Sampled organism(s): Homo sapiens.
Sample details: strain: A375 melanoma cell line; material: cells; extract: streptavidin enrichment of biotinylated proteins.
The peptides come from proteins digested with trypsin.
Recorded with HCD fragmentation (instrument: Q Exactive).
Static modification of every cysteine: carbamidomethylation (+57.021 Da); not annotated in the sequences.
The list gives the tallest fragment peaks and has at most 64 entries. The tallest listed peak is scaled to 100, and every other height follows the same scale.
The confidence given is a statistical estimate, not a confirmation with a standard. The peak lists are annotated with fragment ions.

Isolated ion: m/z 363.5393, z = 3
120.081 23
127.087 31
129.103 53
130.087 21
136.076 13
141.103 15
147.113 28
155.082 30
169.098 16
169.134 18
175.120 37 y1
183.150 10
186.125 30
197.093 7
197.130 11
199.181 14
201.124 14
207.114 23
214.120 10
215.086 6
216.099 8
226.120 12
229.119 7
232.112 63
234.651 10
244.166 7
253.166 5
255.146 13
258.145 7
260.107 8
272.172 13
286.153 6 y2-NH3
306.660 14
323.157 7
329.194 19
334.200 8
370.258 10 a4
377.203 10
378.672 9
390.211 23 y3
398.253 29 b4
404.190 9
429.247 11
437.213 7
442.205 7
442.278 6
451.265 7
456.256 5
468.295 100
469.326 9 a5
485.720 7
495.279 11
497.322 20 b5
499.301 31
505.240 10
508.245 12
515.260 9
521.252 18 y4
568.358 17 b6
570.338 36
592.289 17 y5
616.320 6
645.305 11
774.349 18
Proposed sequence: RVAAVAMSQR
Posterior probability: 0.99
Molecular formula: C44H81N17O13S; Precursor mass error: +3.7 ppm; Matched intensity: 17%; Cleavages seen: 5 of 9; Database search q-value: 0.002; Protein: Probable ATP-dependent RNA helicase DHX37 (DHX37, Q8IY37); Location: 308-317; Protein's organism: Homo sapiens